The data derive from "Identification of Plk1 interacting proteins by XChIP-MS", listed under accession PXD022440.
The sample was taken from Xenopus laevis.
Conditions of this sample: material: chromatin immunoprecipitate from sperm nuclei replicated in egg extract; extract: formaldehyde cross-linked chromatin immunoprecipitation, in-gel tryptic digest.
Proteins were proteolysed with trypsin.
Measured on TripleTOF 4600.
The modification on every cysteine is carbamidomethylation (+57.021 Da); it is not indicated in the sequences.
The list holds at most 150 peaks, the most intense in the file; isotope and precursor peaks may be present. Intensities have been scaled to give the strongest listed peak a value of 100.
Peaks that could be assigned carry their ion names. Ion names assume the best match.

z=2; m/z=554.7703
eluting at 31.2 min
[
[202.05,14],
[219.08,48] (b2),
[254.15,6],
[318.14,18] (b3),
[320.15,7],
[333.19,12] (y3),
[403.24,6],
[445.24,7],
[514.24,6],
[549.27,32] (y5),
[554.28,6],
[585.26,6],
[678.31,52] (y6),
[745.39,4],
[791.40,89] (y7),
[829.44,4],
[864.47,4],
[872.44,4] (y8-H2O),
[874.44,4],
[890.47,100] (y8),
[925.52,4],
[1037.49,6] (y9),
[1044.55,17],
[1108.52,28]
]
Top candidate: AM[Oxidation]VLESEGTR
Posterior probability: 99%
Molecular formula: C44H77N13O18S
Theoretical neutral mass: 1107.5230 Da
Mass error: +2.7 ppm
Matched intensity: 74%
Backbone bonds with an ion: 6 of 9